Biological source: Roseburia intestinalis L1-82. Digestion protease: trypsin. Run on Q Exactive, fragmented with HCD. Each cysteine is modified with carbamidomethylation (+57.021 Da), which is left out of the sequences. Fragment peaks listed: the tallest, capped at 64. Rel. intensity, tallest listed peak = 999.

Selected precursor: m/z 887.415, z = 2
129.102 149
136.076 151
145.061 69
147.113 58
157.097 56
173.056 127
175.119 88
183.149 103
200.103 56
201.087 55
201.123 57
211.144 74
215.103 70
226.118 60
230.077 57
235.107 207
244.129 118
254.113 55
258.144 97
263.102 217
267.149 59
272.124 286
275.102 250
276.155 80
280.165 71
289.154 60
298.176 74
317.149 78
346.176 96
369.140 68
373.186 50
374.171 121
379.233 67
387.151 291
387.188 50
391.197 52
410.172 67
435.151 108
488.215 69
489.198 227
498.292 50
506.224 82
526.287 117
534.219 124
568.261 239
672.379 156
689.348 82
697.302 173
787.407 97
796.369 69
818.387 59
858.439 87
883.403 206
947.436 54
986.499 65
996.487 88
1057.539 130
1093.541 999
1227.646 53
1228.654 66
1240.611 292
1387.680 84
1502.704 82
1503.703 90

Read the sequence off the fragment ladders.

The 2+ precursor ion, m/z 887.415, has neutral mass 1772.815 Da.

The y series goes from the C-terminus, and its starting value is water plus a proton (19.018):
y1 147.113: +128.095 = K
y2 276.155: +129.042 = E
y4 568.261: +292.106 = a gap (could be E + Y, in either order)
y5 697.302: +129.041 = E
y6 796.369: +99.067 = V
y7 883.403: +87.034 = S
y8 996.487: +113.084 = L/I
y9 1093.541: +97.054 = P
y10 1240.611: +147.070 = F
y11 1387.680: +147.069 = F
y12 1502.704: +115.024 = D
Remaining mass between the last y ion and MH+: 271.12 = a gap (could be D + R, in either order)

From the N-terminus, the b series, with one proton (1.007) as its origin:
b2 173.056: +172.049 = a gap (could be D + G, in either order)
b3 272.124: +99.068 = V
b4 387.151: +115.027 = D
b5 534.219: +147.068 = F

The steps fix [172.049]VDFFPLSVE[292.106]EK, where a mass stands for residues that they leave open. L is written for L/I.

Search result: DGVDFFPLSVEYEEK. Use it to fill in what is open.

- DG: calculated 172.048, observed 172.049
- YE: calculated 292.106, observed 292.106
Calculated mass 1772.814 Da; observed 1772.815 Da.

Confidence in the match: 99%
Matched peaks:
129.102,y1-H2O
136.076,imm(Y)
145.061,a2
147.113,y1
157.097,internal GV
173.056,b2
183.149,internal PL-CO
201.123,internal LS
211.144,internal PL
215.103,internal VD
235.107,internal DF-CO
244.129,a3
254.113,b3-H2O
258.144,y2-H2O
263.102,internal DF
272.124,b3
276.155,y2
280.165,internal PLS-H2O
298.176,internal PLS
369.140,b4-H2O
387.151,b4
387.188,y3-H2O
410.172,internal DFF
506.224,a5
526.287,internal PLSVE
534.219,b5
568.261,y4
689.348,internal PLSVEY
697.302,y5
796.369,y6
883.403,y7
996.487,y8
1093.541,y9
1240.611,y10
1387.680,y11
1502.704,y12
1503.703,y12 13C